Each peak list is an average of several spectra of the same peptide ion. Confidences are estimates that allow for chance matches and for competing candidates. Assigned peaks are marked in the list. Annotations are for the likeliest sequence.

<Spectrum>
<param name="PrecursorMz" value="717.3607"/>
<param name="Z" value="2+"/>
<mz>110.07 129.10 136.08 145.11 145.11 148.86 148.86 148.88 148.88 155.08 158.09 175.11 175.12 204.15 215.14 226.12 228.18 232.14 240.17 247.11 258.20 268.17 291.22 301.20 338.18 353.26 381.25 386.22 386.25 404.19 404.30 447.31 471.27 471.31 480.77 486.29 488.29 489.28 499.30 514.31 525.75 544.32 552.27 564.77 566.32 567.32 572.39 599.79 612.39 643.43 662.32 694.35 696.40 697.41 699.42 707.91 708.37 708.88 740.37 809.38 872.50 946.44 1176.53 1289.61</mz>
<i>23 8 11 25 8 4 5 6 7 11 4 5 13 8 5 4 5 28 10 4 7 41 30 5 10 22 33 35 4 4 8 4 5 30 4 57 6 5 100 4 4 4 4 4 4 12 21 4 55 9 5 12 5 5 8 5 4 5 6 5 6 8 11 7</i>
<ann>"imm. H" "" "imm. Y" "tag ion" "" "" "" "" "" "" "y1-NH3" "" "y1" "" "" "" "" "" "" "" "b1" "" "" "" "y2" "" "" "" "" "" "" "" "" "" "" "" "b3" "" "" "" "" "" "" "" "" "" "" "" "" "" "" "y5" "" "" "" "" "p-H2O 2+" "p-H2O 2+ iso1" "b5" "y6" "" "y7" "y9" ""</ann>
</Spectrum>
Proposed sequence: [iTRAQ4plex]-ITEHDINEYR
Reliability: 90%
PTMs: an iTRAQ 4-plex tag on the N-terminus; Calculated mass: 1432.7068 Da; Share of listed intensity explained: 18%; Cleavages seen: 6 of 9

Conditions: The sample analysed here came from Plasmodium falciparum. Precursors were fragmented using HCD.